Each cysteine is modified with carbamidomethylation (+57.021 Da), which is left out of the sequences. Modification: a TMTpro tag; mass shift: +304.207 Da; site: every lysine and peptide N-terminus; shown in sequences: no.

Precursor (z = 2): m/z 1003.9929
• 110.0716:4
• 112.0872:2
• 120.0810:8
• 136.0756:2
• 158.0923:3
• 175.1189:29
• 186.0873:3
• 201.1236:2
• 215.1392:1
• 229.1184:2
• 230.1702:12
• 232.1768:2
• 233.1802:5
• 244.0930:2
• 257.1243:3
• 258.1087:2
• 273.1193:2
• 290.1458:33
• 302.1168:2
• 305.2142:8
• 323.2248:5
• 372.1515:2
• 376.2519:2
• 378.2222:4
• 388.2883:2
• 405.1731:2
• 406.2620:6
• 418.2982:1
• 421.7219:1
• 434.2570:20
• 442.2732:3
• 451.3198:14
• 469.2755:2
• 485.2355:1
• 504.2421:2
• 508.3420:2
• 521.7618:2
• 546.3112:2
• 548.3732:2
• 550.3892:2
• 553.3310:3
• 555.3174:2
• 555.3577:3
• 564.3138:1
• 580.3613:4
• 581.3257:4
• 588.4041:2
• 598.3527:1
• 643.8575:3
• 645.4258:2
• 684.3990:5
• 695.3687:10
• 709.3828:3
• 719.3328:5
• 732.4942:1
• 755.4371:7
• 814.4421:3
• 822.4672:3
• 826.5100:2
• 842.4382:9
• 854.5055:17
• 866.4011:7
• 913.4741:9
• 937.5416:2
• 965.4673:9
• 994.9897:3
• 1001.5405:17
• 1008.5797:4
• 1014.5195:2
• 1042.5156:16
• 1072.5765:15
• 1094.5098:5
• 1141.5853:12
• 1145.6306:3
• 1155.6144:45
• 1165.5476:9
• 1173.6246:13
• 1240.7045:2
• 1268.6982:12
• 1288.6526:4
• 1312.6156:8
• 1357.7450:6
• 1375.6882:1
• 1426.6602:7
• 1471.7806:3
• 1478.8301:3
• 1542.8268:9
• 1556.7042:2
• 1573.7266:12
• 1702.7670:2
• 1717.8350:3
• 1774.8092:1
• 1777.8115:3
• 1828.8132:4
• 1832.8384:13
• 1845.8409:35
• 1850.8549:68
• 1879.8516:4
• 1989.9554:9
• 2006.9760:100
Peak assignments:
imm(R-NH3) 112.09
imm(F) 120.08
y1-NH3 158.09
y1 175.12
y2-NH3 273.12
y2 290.15
cleaved tag 305.21
y3 405.17
a1 406.26
b1 434.26
y4 504.24
a2 553.33
b2 581.33
b3 695.37
y6 719.33
a4 814.44
b4 842.44
y7 866.40
b5 913.47
y8 965.47
p-H2O(2+) 994.99
a6 1014.52
b6 1042.52
y9 1094.51
b7 1141.59
y10 1165.55
b8 1288.65
y11 1312.62
b9 1375.69
y12 1426.66
y13-NH3 1556.70
y13 1573.73
b12 1717.84
p 2006.98
Rank 1: EFNFAEVFSQVDDR 99%
Modified residues: only the fixed ones
Precursor error: +0.3 ppm
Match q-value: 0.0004
Protein match: Secernin-1 isoform X1 (SCRN1, A0A9F2QWU1)
Residues: 219-232
Stretches of unproven order: none

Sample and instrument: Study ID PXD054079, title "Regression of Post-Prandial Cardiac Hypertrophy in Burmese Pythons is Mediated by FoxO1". Sample source (organism): Python bivittatus. The sample: material: heart ventricle tissue; mixed: pooled feeding timepoints (TMT multiplex). Proteolysis was carried out with trypsin. The data come from Q Exactive HF-X. Charge deconvolution was applied to those fragments whose charge was readable.